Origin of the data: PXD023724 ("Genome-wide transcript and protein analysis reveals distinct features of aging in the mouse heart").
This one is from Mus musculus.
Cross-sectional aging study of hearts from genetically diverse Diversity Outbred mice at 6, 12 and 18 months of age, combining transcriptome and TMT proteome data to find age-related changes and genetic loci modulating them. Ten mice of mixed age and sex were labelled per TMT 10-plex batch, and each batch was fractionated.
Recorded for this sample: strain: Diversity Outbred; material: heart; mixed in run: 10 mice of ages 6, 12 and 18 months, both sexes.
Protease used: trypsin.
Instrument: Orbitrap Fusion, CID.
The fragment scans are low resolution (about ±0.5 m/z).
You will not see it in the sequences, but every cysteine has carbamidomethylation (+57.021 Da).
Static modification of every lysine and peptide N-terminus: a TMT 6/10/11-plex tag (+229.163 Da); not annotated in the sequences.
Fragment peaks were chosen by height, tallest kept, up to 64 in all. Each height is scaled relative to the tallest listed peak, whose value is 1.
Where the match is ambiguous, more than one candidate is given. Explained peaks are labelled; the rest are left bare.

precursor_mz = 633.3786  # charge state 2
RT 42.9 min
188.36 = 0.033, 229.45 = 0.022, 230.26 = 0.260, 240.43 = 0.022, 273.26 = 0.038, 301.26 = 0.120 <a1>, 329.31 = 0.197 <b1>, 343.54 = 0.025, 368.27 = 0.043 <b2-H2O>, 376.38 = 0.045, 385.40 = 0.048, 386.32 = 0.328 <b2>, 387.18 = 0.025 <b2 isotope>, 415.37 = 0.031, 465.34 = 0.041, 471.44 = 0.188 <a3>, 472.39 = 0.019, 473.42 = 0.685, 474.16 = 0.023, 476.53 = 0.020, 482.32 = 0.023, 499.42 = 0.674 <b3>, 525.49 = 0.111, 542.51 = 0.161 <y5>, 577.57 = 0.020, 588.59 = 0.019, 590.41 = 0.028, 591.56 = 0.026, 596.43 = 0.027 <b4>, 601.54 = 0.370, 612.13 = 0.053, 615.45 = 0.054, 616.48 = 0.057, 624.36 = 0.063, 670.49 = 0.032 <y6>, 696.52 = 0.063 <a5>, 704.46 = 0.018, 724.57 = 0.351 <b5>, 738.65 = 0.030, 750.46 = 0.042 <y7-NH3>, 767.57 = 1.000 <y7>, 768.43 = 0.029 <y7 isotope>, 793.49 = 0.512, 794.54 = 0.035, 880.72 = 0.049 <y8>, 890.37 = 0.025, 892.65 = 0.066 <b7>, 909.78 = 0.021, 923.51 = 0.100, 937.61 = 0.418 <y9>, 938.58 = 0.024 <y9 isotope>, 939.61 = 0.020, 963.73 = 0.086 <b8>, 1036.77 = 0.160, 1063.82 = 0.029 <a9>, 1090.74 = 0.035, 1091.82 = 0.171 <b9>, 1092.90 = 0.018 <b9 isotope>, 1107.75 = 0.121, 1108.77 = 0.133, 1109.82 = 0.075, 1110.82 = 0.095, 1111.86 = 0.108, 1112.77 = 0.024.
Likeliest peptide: VGLPQPAAQR
Assignment confidence: 99%
PTMs: only the fixed ones
Chemical formula: C53[13C]4H97N16[15N]O15
Share of listed intensity explained: 53%
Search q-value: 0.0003
Species: Mus musculus
Order not shown by the fragments: P6-A7